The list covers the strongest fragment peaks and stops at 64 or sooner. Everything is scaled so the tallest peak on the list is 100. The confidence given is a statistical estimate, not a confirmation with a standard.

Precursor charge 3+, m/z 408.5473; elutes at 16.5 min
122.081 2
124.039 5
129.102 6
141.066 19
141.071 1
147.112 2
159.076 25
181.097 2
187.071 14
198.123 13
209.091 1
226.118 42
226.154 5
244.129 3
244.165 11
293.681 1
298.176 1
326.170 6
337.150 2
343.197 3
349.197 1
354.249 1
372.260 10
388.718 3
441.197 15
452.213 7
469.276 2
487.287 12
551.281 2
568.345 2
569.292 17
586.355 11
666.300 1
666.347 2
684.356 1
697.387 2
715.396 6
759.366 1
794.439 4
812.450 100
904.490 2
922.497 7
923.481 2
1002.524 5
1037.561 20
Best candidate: GEPQPEVDKPK (prob. 99%)
Modified residues: none
Formula: C53H86N14O19
Precursor error: +0.6 ppm
Intensity explained: 88%
Bond coverage: 8 of 10
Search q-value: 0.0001
Identified fragments: 812.450: y(7), 226.118: int. PQ, 159.076: a(2), 1037.561: y(9), 569.292: int. PEVDK, 441.197: int. PEVD, 187.071: b(2), 198.123: int. PQ-CO, 487.287: y(4), 244.165: y(2), 586.355: y(5), 372.260: y(3), 922.497: y(8)-H2O, 452.213: int. EPQP, 129.102: y(1)-H2O, 715.396: y(6), 326.170: int. PEV, 226.154: y(2)-H2O, 794.439: y(7)-H2O, 244.129: int. DK, 343.197: int. VDK, 697.387: y(6)-H2O, 551.281: int. PQPEV, 923.481: y(8)-NH3, 666.347: int. PEVDKP, 469.276: y(4)-H2O, 147.112: y(1), 568.345: y(5)-H2O, 354.249: y(3)-H2O, 349.197: y(6)-H2O²⁺, 293.681: y(5)²⁺

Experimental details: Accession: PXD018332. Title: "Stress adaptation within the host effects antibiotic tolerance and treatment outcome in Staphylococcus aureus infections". Organism of origin: Staphylococcus aureus. Sample details: extract: insoluble protein fraction, trypsin digest. Proteins were cut into peptides with trypsin. The spectra were recorded on Q Exactive.